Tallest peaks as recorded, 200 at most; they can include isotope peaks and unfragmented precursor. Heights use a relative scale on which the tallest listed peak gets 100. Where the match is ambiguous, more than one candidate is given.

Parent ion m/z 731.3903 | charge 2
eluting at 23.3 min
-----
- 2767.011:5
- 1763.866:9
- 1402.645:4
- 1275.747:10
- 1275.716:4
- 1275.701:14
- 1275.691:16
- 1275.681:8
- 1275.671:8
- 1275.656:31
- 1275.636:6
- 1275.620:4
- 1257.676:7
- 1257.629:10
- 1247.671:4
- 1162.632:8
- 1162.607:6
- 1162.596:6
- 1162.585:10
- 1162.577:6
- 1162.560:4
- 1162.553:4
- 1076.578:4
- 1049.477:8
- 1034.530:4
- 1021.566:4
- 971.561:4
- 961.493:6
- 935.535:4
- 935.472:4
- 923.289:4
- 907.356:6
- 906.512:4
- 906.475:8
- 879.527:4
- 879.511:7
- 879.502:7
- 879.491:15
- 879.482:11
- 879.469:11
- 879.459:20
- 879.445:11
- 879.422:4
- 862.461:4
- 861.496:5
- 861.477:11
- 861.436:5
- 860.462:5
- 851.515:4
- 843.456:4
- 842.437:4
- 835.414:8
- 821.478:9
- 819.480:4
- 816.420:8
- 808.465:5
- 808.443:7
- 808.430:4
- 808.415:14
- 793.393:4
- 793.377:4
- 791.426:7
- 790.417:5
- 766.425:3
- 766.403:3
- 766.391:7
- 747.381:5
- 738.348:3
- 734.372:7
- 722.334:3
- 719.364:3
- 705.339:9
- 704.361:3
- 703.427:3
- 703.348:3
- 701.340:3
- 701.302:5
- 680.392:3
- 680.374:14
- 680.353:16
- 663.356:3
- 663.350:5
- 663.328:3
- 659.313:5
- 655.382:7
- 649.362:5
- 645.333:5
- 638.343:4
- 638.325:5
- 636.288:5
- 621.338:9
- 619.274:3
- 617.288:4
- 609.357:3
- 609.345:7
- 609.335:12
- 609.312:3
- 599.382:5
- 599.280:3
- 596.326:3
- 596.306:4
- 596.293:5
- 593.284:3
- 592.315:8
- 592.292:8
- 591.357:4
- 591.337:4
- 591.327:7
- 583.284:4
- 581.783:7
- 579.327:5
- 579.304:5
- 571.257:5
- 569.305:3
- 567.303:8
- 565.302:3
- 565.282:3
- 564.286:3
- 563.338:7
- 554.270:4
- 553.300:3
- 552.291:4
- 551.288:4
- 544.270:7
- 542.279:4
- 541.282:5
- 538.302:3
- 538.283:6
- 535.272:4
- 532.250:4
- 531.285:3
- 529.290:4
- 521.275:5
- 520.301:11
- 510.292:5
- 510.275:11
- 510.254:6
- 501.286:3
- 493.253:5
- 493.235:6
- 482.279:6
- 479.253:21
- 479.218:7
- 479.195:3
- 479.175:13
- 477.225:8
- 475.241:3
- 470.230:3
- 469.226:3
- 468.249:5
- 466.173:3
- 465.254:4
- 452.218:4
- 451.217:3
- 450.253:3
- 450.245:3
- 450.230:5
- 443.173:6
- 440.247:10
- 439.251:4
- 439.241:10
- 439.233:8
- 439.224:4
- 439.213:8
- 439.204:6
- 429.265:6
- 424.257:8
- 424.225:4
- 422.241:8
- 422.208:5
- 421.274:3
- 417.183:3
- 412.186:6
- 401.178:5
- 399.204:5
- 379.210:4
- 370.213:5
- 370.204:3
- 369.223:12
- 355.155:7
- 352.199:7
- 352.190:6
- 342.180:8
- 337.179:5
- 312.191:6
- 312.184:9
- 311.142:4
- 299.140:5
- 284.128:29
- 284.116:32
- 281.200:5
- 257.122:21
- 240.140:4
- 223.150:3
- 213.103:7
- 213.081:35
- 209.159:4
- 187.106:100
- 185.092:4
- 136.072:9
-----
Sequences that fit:
1) QQLPAAAQAPDALPA: almost certain
Modifications: none | Formula: C64H104N18O21 | Monoisotopic mass: 1460.7623 Da | Cleavages seen: 9 of 14 | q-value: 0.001 | Taxon: Homo sapiens | Observed mass: 1460.766 Da | Residues whose order the peaks leave open: P4-A5, P10-A12, P14-A15
Fragment assignments: [(187.106, "y2"), (257.122, "b2"), (370.213, "b3"), (538.302, "b5"), (609.335, "b6"), (680.374, "b7"), (808.430, "b8"), (879.469, "b9"), (1162.585, "b12"), (1275.671, "b13"), (468.249, "y5-H2O"), (565.302, "y6-H2O"), (906.475, "y10-H2O"), (352.199, "b3-H2O"), (450.230, "b4-NH3"), (521.275, "b5-NH3"), (591.327, "b6-H2O"), (592.315, "b6-NH3"), (663.350, "b7-NH3"), (790.417, "b8-H2O"), (1247.671, "a13"), (342.180, "int(AAAQ)"), (412.186, "int(QAPD)"), (439.233, "int(PAAAQ)")]

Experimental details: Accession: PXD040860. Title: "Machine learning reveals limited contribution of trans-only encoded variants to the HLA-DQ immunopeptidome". The specimen is from Homo sapiens. Sample details: run type: fraction series; strain: IHW09043; material: HLA-homozygous B lymphoblastoid cells; medium: RPMI with 15% fetal bovine serum and sodium pyruvate; extract: HLA-DQ-bound peptides (SPVL3 antibody affinity eluate); fraction: RP-HPLC fraction 20. Which protease was used? None; the peptides were measured undigested. Acquisition was done on TripleTOF 5600.